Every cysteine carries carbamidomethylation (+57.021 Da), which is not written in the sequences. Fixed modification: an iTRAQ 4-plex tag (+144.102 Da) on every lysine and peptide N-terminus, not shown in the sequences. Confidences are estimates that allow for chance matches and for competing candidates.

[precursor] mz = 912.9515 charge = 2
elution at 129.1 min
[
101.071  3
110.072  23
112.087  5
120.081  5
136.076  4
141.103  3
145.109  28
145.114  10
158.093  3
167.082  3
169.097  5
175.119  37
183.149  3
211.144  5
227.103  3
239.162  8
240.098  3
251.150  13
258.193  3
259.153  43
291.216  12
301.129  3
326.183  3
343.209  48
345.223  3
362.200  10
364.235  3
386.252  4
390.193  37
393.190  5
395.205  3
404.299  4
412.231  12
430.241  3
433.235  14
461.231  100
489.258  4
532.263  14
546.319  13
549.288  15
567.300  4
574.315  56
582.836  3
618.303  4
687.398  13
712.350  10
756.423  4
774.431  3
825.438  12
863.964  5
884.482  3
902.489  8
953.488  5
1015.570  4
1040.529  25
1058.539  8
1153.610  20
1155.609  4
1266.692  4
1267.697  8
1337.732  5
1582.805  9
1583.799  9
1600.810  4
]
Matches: {"NMALLSQLYHS(+79.97)PAR": 0.99}
Calculated monoisotopic mass: 1823.8875 Da | Error: +0.5 ppm | Bond coverage: 10 of 13 | Observed mass: 1823.888 Da | Order taken from the database: Y9-S11, P12-A13
Peak annotations: Q immonium 101.07, H immonium 110.07, R-NH3 immonium 112.09, Y immonium 136.08, internal-PA-CO 141.10, intact tag 145.11, y1-NH3 158.09, internal-PA 169.10, y1 175.12, b1 259.15, internal-YH 301.13, y3-NH3 326.18, y3 343.21, a2 362.20, b2 390.19, y4-H3PO4 412.23, a3 433.24, b3 461.23, a4 546.32, y5-H3PO4 549.29, b4 574.32, b5 687.40, y6-H3PO4 712.35, b6-H2O 756.42, b6 774.43, y7-H3PO4 825.44, parent-H3PO4(2+) 863.96, b7-H2O 884.48, b7 902.49, y8-H3PO4 953.49, b8 1015.57, y9-H3PO4 1040.53, y10-H3PO4 1153.61, y11-H3PO4 1266.69, y12-H3PO4 1337.73

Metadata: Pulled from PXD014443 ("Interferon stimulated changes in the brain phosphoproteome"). Taxon: Mus musculus. Sample details: material: primary astrocytes; extract: singly phosphorylated peptides; fraction: 2. Peptides were produced with trypsin as the protease. Run on Q Exactive.